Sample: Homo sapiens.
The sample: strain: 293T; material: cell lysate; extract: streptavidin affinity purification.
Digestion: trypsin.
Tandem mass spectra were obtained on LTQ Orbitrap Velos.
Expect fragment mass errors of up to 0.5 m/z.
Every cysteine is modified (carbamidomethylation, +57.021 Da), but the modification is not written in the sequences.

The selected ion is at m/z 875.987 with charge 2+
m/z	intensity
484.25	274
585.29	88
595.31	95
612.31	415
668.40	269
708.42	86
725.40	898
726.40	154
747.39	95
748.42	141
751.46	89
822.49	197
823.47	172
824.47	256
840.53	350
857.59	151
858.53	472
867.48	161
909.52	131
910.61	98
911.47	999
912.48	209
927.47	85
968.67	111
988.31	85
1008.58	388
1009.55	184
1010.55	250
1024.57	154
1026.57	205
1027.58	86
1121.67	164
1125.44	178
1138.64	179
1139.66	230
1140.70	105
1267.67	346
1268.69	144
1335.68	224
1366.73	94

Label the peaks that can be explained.
- y5, 612.31
- y6 +L, 725.40
- y7 +V, 824.47
- y8 +S, 911.47
- y9 +V, 1010.55
- y10 +Q, 1138.64
- y11 +E, 1267.67
- y12 +V, 1366.73
- b8, 840.53
- b9 +S, 927.47
- b10 +V, 1026.57
- b11 +L, 1139.66
- y6-NH3, 708.42
- b8-H2O, 822.49
- b9-H2O, 909.52
- b10-H2O, 1008.58
- b11-H2O, 1121.67
- a6, 585.29
- y4 or b5, 484.25
- b6-H2O or y5-NH3, 595.31
- y6 M+1, 726.40
- y8 M+1, 912.48
- b10 M+1, 1027.58
- b11 M+1, 1140.70
- y11 M+1, 1268.69

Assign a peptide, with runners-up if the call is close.
LASIVEQVSVLQNQGR(+10)
Estimated confidence: 99%

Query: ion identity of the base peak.
You are looking at y8 at m/z 911.47, which corresponds to the last 8 residues (SVLQNQGR), charge 1+.

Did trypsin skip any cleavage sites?
It has none.

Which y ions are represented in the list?
y5, y6, y7, y8, y9, y10, y11 and y12.

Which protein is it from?
Delta-1-pyrroline-5-carboxylate synthase (ALDH18A1, P54886), residues 95 to 110.